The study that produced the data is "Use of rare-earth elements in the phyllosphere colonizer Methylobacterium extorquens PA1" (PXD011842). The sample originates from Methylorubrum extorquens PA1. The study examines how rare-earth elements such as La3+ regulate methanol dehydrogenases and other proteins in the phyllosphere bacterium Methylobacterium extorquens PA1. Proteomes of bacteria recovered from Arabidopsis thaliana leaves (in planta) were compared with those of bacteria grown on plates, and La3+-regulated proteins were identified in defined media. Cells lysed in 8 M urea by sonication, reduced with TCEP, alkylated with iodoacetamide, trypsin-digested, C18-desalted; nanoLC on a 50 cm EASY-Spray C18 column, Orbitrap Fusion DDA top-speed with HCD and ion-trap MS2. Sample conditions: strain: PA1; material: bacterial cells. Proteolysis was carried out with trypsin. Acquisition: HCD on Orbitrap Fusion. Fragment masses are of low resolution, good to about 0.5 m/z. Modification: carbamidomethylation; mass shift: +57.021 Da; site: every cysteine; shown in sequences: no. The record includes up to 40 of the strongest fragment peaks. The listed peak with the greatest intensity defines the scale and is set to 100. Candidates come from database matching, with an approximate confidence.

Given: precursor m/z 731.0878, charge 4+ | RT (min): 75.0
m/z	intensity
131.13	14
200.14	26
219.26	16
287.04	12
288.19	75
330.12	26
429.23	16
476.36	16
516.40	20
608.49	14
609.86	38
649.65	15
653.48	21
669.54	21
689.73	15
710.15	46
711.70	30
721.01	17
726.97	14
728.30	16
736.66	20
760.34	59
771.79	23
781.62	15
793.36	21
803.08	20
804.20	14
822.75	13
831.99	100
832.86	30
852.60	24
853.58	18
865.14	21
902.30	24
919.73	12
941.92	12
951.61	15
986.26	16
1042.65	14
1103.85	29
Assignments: 288.19 is y2 | 653.48 is y5 | 781.62 is y6 | 852.60 is y7 | 951.61 is y8 | 476.36 is y8++ | 711.70 is y14++ | 793.36 is y15++ | 831.99 is y23+++ | 865.14 is y24+++ | 131.13 is b1 | 330.12 is b3 | 429.23 is b4 | 669.54 is b12++ | 986.26 is b19++ | 516.40 is y4 or b5 | 803.08 is y22+++ or b23+++ | 726.97 is precursor-H2O++++
Possible identities:
* (carb)-SAQVSEGHDMDHYAADAAAVAQHLDLR (confidence 0.80)